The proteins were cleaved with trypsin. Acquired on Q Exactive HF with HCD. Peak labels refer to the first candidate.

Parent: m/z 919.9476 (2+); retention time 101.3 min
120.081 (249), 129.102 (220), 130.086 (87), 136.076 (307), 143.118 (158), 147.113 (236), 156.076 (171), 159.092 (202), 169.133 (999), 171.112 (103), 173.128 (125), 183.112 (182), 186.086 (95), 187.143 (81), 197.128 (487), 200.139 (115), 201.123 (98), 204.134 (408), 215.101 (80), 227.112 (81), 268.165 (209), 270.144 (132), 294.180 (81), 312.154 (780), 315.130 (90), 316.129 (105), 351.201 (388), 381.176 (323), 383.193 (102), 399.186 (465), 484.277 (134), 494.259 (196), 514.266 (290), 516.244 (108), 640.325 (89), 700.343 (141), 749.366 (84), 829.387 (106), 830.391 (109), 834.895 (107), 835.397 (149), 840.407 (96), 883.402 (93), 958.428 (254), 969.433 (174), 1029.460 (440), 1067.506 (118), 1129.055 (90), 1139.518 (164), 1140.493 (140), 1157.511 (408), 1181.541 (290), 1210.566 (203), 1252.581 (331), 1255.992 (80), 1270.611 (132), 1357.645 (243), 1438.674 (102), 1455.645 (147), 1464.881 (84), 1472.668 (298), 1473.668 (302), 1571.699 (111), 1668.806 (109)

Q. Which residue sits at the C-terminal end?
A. K = lysine.

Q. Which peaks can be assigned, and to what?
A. imm. F = 120.081, y1-H2O+ = 129.102, y1-NH3+ = 130.086, imm. Y = 136.076, a2+ = 143.118, y1+ = 147.113, imm. W = 159.092, internal PV-CO = 169.133, b2+ = 171.112, internal SI-CO = 173.128, internal SI-H2O = 183.112, internal PV = 197.128, internal SI = 201.123, y2+ = 204.134, internal VD = 215.101, b3+ = 268.165, internal PVD = 312.154, internal EW = 316.129, y3+ = 351.201, internal APVD = 383.193, internal PVDS = 399.186, y4+ = 514.266, internal PVDSIQ = 640.325, y5+ = 700.343, y6+ = 829.387, y6+ isotope = 830.391, y14++ = 834.895, y14++ isotope = 835.397, y7+ = 958.428, y8+ = 1029.460, y9-H2O+ = 1139.518, y9-NH3+ = 1140.493, y9+ = 1157.511, y10+ = 1270.611, y11+ = 1357.645, y12-NH3+ = 1455.645, y12+ = 1472.668, y12+ isotope = 1473.668

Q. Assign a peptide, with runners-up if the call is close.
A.
- VAPVDSIQAEEWYFGK - very strong